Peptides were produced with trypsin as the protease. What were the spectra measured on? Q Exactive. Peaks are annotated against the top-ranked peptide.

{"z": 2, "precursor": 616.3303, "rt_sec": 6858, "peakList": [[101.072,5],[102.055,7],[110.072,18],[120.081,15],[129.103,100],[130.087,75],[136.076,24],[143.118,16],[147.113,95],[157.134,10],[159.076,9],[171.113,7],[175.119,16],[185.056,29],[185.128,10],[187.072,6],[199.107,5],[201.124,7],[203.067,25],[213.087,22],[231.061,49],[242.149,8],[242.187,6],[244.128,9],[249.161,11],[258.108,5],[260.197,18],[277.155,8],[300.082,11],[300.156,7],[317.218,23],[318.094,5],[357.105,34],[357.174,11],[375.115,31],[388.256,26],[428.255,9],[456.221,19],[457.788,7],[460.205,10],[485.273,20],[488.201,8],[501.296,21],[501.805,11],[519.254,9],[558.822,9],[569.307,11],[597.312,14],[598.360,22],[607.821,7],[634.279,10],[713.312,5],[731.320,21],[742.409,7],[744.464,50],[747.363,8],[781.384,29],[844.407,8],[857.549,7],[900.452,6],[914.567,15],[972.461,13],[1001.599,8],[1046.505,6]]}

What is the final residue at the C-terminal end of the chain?
Lysine (K).

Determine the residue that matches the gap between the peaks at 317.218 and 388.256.
Spacing 71.038 -> alanine (A), residue mass 71.037.

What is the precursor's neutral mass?
1230.646 Da, where the mass equals 2 times (m/z − 1.00728).

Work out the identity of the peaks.
147.113 -> y1 +K, 260.197 -> y2 +L, 317.218 -> y3 +G, 388.256 -> y4 +A, 744.464 -> y7 +KDI, 857.549 -> y8 +I, 914.567 -> y9 +G, 457.788 -> y9(2+), 1001.599 -> y10 +S, 558.822 -> y11(2+) +D, 231.061 -> b2 +DD, 318.094 -> b3 +S, 375.115 -> b4 +G, 488.201 -> b5 +I, 731.320 -> b7 +KD, 844.407 -> b8 +I, 972.461 -> b10 +AG, 129.103 -> y1-H2O, 130.087 -> y1-NH3, 242.187 -> y2-H2O, 598.360 -> y6-H2O, 300.082 -> b3-H2O, 357.105 -> b4-H2O, 713.312 -> b7-H2O, 203.067 -> a2, 460.205 -> a5, 607.821 -> precursor-NH3(2+), 143.118 -> internal GI-CO, 171.113 -> internal GI, 244.128 -> internal KD, 300.156 -> internal DIA, 357.174 -> internal DIAG

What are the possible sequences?
1) DDSGIKDIAGLK | very high
Further peaks fit a co-eluting peptide: LAGELIDASEGR, charge 2, m/z 615.82; its peaks: 175.119 -> y1, 185.128 -> b2, 242.149 -> b3, 519.254 -> y5, 634.279 -> y6, 747.363 -> y7